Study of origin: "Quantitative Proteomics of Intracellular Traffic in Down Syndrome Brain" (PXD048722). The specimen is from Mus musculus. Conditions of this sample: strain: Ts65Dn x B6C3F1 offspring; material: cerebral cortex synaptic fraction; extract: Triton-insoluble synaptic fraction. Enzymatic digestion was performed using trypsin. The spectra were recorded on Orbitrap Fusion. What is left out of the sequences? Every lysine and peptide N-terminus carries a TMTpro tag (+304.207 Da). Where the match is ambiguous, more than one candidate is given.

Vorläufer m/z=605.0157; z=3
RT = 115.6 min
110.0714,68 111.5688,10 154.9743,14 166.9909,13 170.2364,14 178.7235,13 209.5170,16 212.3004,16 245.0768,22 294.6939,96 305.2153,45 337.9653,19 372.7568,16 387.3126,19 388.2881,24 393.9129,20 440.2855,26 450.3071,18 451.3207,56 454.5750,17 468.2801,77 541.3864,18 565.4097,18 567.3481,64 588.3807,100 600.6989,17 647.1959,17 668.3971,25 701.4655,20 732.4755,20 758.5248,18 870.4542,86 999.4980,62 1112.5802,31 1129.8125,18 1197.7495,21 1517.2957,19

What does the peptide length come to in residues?
Residues: 10.

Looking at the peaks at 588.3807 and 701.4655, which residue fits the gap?
The gap equals 113.0848 and corresponds to leucine or isoleucine (L/I), which has a residue mass of 113.0841.

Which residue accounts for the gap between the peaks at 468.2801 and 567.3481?
The gap is 99.0680, which matches valine (V), residue mass 99.0684.

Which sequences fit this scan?
YVTSDELLHK [99%]

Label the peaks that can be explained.
451.3207 y1 | 588.3807 y2 | 294.6939 y2^2 | 701.4655 y3 | 468.2801 b1 | 567.3481 b2 | 668.3971 b3 | 870.4542 b5 | 999.4980 b6 | 1112.5802 b7 | 440.2855 a1 | 245.0768 internal-DE | 110.0714 Imm-H | 305.2153 cleaved tag